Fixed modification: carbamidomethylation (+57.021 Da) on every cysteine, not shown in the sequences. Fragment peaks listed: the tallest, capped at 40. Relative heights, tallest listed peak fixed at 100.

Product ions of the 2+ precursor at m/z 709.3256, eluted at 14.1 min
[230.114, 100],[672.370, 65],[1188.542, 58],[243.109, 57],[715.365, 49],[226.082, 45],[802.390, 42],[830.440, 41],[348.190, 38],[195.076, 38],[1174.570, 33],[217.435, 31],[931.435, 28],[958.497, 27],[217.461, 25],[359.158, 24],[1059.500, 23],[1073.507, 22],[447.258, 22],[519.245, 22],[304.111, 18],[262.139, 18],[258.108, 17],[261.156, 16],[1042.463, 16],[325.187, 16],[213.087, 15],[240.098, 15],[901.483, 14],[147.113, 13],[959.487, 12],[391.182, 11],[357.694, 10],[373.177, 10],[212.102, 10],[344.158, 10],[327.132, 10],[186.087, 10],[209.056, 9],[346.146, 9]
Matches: {"TQEQESPVQEDK": "99%"}
Mods: none
Chemical formula: C57H92N16O26
Error: -0.2 ppm
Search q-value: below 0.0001
Protein: Microtubule associated protein 1A (MAP1A, A0A3Q1M9Z4)
Residues: 1902-1913
Neutral mass: 1416.637 Da
Order not shown by the fragments: T1-Q2, P7-V8
Explained peaks:
  147.11 y1
  212.10 b2-H2O
  213.09 b2-NH3
  230.11 b2
  240.10 int QE-H2O
  258.11 int QE
  262.14 y2
  325.19 int PVQ
  359.16 b3
  373.18 y3-H2O
  391.18 y3
  519.25 y4
  715.37 y6
  802.39 y7
  931.44 y8
  1042.46 y9-NH3
  1059.50 y9
  1188.54 y10
Probable co-eluting peptide: NQTDGAGTPQVSGGK [z=2] - b2 243.11, y3 261.16, b3 344.16, y4 348.19, y5 447.26, y7 672.37, y9 830.44, y10 901.48, y11 958.50, y13 1174.57

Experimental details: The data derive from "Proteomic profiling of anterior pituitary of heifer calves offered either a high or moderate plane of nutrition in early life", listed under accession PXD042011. Source species: Bos taurus. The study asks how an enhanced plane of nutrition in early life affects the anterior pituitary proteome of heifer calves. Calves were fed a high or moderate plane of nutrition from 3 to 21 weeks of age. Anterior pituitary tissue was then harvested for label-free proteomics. Frozen pituitary tissue was bead-homogenised and the protein extracted, then digested with the PreOmics iST kit. Label-free LC-MS/MS used an M-Class UPLC coupled to a Q Exactive HF-X in random order. Proteins were quantified with MaxQuant. Sample conditions: material: anterior pituitary; time: 21 weeks of age. Protease for the digest: trypsin. Method used for fragmentation: HCD.